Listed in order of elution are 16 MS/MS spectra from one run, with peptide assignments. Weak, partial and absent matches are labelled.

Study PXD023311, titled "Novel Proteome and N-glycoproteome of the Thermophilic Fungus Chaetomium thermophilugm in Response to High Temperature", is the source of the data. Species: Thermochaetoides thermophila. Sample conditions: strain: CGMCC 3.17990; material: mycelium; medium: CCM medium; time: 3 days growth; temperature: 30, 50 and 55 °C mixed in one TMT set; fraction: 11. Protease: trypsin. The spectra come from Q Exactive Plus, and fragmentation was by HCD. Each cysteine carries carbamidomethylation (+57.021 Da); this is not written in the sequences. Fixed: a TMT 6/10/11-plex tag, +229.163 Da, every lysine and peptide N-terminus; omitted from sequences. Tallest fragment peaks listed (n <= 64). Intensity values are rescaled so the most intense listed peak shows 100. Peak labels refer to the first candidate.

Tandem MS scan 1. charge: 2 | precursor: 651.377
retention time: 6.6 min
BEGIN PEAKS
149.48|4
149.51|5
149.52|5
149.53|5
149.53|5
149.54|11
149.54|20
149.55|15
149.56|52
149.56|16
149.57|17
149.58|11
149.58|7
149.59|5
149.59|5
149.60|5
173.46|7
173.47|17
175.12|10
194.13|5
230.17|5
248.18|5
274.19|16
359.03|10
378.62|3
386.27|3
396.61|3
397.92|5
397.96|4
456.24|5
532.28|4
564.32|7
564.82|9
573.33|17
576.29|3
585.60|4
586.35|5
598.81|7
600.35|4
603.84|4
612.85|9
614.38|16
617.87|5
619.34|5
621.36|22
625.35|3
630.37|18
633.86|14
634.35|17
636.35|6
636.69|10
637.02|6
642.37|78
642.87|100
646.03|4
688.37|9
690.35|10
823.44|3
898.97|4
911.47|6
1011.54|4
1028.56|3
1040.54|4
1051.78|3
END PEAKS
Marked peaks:
- 175.12: y1+
- 274.19: y2+
- 532.28: y4+
- 688.37: y5+
- 386.27: b1+
- 614.38: b3+
- 1028.56: b6+
- 564.32: b7++
- 1011.54: b6-NH3+
- 642.37: precursor-H2O++
- 642.87: precursor-NH3++
- 230.17: cleaved tag
- 564.82: b7++ isotope
Peptide: RIDREEVR (prob. 55%) or something unlisted (prob. 45%)

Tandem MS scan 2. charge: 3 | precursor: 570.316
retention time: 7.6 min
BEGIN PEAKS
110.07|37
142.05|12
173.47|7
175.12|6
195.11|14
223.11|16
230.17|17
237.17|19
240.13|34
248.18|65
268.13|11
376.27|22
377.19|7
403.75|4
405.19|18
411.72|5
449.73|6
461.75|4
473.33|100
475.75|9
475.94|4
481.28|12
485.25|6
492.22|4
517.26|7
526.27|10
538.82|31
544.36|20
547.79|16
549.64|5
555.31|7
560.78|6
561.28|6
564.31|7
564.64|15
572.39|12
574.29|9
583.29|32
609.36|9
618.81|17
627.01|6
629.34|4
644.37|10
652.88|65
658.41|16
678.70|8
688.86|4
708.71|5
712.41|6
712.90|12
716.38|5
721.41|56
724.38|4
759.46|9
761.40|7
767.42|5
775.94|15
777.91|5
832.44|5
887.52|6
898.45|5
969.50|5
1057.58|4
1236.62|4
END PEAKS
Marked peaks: -
Peptide: unassigned

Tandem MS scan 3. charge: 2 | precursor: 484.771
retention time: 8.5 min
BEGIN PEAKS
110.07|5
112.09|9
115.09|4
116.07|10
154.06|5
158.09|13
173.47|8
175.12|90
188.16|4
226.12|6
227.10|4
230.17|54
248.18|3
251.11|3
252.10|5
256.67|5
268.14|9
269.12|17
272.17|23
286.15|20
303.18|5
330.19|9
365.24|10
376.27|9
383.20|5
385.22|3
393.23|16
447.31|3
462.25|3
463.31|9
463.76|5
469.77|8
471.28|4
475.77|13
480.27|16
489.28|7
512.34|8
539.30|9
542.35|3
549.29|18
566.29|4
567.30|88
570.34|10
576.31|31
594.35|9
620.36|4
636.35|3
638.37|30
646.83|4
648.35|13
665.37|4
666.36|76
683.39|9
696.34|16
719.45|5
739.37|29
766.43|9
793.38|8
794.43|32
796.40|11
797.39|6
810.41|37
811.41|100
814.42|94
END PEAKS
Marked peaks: -
Peptide: none found

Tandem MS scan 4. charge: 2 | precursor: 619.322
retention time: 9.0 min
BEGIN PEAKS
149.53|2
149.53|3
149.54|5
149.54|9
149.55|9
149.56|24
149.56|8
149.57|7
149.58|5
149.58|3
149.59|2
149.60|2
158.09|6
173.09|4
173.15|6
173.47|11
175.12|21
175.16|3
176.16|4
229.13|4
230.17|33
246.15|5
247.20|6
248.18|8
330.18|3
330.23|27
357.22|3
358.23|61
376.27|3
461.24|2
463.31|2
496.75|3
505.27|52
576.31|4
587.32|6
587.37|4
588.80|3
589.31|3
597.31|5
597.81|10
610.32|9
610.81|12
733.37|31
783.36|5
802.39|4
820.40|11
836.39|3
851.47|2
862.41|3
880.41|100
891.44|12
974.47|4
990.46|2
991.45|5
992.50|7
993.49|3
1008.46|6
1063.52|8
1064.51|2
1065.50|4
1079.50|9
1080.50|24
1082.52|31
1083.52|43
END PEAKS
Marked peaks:
- 175.12: y1+
- 246.15: y2+
- 505.27: y5+
- 783.36: y7+
- 880.41: y8+
- 358.23: b1+
- 733.37: b4+
- 820.40: b5+
- 891.44: b6+
- 1063.52: b8+
- 158.09: y1-NH3+
- 229.13: y2-NH3+
- 330.18: y3-NH3+
- 862.41: y8-H2O+
- 802.39: b5-H2O+
- 974.47: b7-H2O+
- 330.23: a1+
- 610.32: precursor-H2O++
- 610.81: precursor-NH3++
- 173.09: internal-AT
- 230.17: cleaved tag
Peptide: QPYDSATAR (prob. 98%)
Chemical formula: C50[13C]4H85N14[15N]O18; Matched intensity: 57%; Backbone bonds with an ion: 7 of 8; Species: Chaetomium thermophilum

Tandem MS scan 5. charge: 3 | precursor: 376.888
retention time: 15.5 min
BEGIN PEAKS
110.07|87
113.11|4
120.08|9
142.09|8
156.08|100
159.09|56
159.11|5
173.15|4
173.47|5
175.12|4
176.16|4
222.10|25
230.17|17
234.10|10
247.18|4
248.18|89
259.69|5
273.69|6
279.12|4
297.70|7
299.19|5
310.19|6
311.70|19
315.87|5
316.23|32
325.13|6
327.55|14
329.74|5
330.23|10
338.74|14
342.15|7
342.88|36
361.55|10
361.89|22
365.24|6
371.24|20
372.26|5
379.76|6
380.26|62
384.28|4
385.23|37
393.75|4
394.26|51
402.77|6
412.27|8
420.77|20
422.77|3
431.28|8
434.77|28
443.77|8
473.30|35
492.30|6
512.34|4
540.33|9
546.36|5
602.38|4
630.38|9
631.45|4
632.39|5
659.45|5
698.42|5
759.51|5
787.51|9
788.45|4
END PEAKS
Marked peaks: -
Peptide: not identified

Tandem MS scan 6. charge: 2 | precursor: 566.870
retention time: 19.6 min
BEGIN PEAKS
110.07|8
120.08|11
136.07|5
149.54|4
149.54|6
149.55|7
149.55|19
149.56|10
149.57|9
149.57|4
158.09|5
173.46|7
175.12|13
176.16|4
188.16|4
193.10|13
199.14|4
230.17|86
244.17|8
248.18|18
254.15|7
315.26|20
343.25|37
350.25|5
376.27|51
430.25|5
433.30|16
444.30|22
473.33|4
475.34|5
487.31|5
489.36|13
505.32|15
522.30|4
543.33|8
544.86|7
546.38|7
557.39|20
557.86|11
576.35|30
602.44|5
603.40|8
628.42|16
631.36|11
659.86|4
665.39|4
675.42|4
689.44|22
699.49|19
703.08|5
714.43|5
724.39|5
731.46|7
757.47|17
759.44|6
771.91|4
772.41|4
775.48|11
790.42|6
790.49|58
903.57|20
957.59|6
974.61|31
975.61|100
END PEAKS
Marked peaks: -
Peptide: unidentified

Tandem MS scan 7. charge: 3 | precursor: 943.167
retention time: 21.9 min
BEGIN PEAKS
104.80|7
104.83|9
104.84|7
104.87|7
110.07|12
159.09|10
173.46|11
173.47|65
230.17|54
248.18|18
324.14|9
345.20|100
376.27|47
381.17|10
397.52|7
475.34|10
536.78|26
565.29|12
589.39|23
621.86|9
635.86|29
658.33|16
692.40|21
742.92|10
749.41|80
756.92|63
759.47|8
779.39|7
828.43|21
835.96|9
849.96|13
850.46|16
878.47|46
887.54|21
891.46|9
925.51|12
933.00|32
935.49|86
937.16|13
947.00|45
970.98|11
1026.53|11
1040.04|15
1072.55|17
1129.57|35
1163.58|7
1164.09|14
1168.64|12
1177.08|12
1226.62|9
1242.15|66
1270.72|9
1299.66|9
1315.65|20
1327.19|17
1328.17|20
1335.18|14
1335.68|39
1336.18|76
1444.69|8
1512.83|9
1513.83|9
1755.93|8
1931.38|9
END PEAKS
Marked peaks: -
Peptide: unidentified

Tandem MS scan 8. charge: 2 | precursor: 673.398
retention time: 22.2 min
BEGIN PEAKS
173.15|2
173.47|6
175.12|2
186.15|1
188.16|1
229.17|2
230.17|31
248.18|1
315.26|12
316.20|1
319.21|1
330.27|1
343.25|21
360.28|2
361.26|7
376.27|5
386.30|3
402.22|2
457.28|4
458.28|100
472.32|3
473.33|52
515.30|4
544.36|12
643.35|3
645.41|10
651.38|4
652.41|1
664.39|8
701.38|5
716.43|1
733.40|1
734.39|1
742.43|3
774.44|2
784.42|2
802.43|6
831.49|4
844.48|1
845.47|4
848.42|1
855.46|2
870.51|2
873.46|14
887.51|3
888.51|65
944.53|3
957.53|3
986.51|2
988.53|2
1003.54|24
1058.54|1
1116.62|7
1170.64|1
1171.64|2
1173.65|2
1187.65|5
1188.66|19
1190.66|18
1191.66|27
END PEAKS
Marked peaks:
- 376.27: y1+
- 473.33: y2+
- 716.43: y4+
- 845.47: y5+
- 1003.54: y7+
- 343.25: b1+
- 873.46: b6+
- 986.51: y7-NH3+
- 855.46: b6-H2O+
- 315.26: a1+
- 664.39: precursor-H2O++
- 230.17: cleaved tag
Peptide: LTGEGWPK (prob. 50%) or something unlisted (prob. 50%)
Probable second peptide in the scan: GDVAAVVGCIR (2+, m/z 673.38): y1+ 175.12, b2+ 402.22, b5+ 643.35, b6+ 742.43, y9+ 944.53, b9+ 1058.54

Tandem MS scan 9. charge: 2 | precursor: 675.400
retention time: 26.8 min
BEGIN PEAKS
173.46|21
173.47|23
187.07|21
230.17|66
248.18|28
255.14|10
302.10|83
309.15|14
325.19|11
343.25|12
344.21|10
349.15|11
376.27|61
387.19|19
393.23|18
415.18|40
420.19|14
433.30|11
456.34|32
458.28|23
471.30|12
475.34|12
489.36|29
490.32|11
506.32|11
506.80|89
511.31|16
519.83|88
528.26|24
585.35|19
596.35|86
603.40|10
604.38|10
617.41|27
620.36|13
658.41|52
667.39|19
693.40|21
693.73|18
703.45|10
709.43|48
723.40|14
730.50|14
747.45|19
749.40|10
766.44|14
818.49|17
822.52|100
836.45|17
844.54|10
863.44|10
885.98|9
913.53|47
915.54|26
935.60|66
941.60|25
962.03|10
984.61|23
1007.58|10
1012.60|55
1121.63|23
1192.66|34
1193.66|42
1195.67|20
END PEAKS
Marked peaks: -
Peptide: no confident match

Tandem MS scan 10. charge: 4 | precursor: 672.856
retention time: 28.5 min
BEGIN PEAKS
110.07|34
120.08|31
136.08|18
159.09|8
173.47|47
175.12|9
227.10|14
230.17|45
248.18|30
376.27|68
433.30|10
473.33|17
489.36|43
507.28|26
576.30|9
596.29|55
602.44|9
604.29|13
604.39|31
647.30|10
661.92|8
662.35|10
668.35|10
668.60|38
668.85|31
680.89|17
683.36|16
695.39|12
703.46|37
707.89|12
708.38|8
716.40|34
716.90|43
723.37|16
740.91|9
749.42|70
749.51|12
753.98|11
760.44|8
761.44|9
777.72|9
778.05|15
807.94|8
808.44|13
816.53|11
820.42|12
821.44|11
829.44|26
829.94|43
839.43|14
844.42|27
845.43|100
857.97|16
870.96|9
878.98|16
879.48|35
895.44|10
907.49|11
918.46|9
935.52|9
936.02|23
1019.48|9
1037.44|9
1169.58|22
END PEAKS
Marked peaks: -
Peptide: unassigned

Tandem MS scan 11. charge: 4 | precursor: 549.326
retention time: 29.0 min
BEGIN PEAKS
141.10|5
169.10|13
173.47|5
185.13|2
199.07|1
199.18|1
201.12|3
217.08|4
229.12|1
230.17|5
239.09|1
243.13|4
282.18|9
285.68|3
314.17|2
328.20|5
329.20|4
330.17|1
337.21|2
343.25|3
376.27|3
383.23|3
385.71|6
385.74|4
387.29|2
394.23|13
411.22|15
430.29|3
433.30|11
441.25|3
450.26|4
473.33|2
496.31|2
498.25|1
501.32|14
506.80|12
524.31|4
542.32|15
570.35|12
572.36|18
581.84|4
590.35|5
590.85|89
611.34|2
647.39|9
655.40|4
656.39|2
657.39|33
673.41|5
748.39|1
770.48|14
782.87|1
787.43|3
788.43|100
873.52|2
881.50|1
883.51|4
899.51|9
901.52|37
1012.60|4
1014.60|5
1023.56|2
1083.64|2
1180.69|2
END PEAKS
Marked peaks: -
Peptide: no reliable match

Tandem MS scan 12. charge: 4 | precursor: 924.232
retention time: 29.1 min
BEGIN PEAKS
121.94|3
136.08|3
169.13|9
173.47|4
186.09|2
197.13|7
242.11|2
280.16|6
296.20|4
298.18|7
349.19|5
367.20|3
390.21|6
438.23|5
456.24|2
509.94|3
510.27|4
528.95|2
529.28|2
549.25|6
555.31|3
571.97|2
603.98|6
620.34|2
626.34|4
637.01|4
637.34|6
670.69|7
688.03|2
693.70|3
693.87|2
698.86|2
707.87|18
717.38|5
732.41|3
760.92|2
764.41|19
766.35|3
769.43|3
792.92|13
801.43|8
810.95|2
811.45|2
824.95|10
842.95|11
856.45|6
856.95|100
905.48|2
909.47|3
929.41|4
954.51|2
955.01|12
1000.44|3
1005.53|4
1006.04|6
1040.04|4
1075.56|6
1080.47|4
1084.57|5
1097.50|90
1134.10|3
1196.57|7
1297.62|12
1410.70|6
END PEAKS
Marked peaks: -
Peptide: unidentified

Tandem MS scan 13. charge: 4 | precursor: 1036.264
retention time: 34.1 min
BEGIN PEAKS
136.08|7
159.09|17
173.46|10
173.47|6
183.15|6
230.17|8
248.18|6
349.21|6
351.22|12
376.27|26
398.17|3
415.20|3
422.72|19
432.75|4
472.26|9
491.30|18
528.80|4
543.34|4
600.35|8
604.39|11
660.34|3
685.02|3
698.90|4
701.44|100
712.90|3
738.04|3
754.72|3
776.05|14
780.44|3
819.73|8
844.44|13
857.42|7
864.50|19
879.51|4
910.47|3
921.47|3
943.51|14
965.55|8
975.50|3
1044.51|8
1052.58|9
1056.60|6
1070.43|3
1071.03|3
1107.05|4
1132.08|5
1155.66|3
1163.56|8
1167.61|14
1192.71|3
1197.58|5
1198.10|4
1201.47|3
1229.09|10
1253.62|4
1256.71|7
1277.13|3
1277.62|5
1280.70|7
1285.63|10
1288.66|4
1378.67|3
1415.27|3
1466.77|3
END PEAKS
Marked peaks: -
Peptide: none found

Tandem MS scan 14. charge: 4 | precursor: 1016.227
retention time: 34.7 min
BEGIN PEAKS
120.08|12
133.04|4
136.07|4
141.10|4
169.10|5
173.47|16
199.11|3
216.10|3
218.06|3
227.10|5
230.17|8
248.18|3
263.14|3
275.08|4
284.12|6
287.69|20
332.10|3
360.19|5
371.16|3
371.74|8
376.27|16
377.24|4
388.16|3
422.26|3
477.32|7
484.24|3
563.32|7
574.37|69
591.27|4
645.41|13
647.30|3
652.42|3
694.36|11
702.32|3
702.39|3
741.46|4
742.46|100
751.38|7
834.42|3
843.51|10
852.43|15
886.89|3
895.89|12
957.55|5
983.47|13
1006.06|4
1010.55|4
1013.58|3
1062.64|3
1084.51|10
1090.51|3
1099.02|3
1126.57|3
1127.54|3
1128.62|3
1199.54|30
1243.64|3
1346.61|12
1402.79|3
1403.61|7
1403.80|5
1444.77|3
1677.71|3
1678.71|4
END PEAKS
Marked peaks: -
Peptide: no confident match

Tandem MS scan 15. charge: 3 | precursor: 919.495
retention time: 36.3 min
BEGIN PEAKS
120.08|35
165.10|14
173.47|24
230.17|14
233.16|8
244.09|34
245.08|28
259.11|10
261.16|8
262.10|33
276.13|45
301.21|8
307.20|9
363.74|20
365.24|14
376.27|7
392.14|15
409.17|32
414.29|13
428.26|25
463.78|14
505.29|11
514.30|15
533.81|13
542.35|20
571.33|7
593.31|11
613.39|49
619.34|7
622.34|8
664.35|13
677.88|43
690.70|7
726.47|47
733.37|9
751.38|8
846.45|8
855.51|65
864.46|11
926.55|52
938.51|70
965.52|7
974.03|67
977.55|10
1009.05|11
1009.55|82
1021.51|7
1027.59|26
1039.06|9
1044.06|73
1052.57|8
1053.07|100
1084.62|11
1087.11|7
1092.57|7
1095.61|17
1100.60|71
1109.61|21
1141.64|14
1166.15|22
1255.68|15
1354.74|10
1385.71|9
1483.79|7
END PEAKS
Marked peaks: -
Peptide: unidentified

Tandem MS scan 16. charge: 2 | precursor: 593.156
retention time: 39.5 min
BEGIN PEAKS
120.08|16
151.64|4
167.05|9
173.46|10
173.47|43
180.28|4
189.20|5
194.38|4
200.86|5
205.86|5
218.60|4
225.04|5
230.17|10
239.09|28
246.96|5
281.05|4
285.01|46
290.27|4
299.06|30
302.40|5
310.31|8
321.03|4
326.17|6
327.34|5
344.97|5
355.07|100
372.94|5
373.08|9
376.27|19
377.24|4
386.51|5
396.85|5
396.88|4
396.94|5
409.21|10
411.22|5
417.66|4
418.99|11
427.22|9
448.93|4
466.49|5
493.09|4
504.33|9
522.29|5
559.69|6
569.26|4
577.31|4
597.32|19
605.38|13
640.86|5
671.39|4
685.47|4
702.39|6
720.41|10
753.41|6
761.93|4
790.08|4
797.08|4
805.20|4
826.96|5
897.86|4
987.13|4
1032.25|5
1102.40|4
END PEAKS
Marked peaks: -
Peptide: none found